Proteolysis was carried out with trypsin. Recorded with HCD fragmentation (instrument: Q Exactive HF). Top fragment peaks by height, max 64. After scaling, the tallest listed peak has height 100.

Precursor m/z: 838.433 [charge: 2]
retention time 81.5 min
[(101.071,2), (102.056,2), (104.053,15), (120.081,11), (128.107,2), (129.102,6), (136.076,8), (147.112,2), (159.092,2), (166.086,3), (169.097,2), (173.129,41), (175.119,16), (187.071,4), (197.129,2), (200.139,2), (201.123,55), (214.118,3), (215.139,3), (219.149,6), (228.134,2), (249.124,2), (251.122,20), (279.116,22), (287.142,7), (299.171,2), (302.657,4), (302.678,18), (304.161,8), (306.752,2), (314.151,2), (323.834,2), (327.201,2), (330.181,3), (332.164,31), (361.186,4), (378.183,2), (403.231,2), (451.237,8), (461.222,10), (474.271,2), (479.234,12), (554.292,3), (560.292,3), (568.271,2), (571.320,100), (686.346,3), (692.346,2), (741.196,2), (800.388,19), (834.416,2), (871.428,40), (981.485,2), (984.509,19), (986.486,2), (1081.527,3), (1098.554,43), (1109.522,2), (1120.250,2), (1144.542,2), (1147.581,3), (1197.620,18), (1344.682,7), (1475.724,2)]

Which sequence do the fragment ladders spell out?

The neutral mass calculated from the precursor m/z 838.433 and charge 2+ is 1674.851 Da.

From the C-terminus, the y series, with water plus one proton (19.018) as its origin:
y1 175.119: +156.101 = R
y2 304.161: +129.042 = E
y3 403.231: +99.070 = V
y4 474.271: +71.040 = A
y5 571.320: +97.049 = P
y6 686.346: +115.026 = D
y7 800.388: +114.042 = N
y8 871.428: +71.040 = A
y9 984.509: +113.081 = L/I
y10 1098.554: +114.045 = N
y11 1197.620: +99.066 = V
y12 1344.682: +147.062 = F
y13 1475.724: +131.042 = M
MH+ minus the last y ion: 200.13 = possibly L/I + S, or T + V

b series (read from the N-terminus; start 1.007, a proton):
b2 201.123: +200.116 = possibly L/I + S, or T + V
b3 332.164: +131.041 = M
b4 479.234: +147.070 = F
b6 692.346: +213.112 = possibly G + R, or N + V

What the steps support is [gap 200.116]MFVNLANDPAVER; they leave the rest open. Any L could be I.

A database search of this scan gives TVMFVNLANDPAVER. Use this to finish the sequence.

The gap of 200.116 is TV, calculated 200.116.
Its calculated mass is 1674.840 Da, and the precursor gives 1674.851.

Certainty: firm, 99%
What each peak is: 102.06 = imm E | 104.05 = imm M | 120.08 = imm F | 169.10 = int. PA | 173.13 = a2+ | 175.12 = y1+ | 200.14 = int. NL-CO | 201.12 = b2+ | 214.12 = int. VN | 228.13 = int. NL | 251.12 = int. MF-CO | 279.12 = int. MF | 299.17 = int. NLA | 304.16 = y2+ | 314.15 = b3-H2O+ | 327.20 = int. VNL | 332.16 = b3+ | 361.19 = int. FVN | 378.18 = int. VMF | 403.23 = y3+ | 451.24 = a4+ | 461.22 = b4-H2O+ | 474.27 = y4+ | 479.23 = b4+ | 554.29 = y5-NH3+ | 560.29 = b5-H2O+ | 571.32 = y5+ | 686.35 = y6+ | 692.35 = b6+ | 800.39 = y7+ | 871.43 = y8+ | 984.51 = y9+ | 1081.53 = y10-NH3+ | 1098.55 = y10+ | 1197.62 = y11+ | 1344.68 = y12+ | 1475.72 = y13+